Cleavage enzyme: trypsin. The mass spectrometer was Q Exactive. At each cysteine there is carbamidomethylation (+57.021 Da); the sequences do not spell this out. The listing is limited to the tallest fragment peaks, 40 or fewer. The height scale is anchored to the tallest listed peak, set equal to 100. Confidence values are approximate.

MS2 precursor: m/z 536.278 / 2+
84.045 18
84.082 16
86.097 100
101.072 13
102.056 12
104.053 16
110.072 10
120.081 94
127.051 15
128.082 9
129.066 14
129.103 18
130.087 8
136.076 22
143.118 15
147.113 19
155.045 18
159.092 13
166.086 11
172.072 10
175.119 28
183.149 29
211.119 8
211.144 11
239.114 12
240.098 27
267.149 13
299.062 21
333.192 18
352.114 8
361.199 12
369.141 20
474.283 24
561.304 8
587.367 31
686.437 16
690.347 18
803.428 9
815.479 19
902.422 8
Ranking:
1) GNPLEVEWK | near certain
Monoisotopic mass: 1070.5397 Da | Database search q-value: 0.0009 | Neutral mass: 1070.541 Da | Termini: one end was not made by the enzyme | Order taken from the database: G1-N2, V6-E7
Ion assignments: [(147.113, "y1 +K"), (333.192, "y2 +W"), (561.304, "y4 +VE"), (690.347, "y5 +E"), (803.428, "y6 +L"), (172.072, "b2 +GN"), (129.103, "y1-H2O"), (130.087, "y1-NH3"), (155.045, "b2-NH3"), (84.045, "immonium E-H2O"), (84.082, "immonium K-NH3"), (86.097, "immonium L/I"), (102.056, "immonium E"), (159.092, "immonium W")]